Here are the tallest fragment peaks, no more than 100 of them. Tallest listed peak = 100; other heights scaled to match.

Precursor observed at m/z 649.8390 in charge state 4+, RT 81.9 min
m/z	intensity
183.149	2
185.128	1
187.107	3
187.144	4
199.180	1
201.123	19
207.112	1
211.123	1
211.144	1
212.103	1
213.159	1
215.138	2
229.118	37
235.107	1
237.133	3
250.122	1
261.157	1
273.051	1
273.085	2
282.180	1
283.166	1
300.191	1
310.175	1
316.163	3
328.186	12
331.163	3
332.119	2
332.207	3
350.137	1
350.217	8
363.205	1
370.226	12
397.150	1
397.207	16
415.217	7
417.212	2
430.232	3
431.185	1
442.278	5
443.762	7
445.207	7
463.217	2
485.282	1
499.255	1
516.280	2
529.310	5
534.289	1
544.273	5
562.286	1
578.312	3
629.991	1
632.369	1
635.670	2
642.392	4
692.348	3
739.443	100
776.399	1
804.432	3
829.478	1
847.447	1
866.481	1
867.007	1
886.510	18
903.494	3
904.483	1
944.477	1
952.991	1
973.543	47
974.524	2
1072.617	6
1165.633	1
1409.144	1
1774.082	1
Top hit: HVIPMNPNTDDLFKAVGDGIVLCK
Est. probability: 90%
Mods: none | Elemental formula: C115H186N30O34S2 | Calculated monoisotopic mass: 2595.3189 Da | Error: +3.1 ppm | Bonds covered: 12 of 23 | Source protein: Plastin-3 (PLS3, P13797) | Residues: 145-168 | Species: Homo sapiens | Observed mass: 2595.327 Da | Stretches of unproven order: H1-V2, P4-M5, T9-K14, G17-D18, G19-V21, C23-K24
What each peak is: 250.122 is y2, 363.205 is y3, 632.369 is y6, 804.432 is y8, 903.494 is y9, 974.524 is y10, 847.447 is y16²⁺, 904.483 is y17²⁺, 952.991 is y18²⁺, 635.670 is y18³⁺, 237.133 is b2, 350.217 is b3, 578.312 is b5, 692.348 is b6, 944.477 is y18-NH3²⁺, 332.207 is b3-H2O, 215.138 is b4-H2O²⁺

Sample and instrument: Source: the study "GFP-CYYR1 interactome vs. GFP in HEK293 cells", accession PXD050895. The biological source of the sample is Homo sapiens. Sample details: strain: HEK293; material: cell lysate; extract: GFP-Trap affinity pull-down. Enzymatic digestion was performed using trypsin. The mass spectrometer used was Q Exactive HF-X, with HCD as the fragmentation method.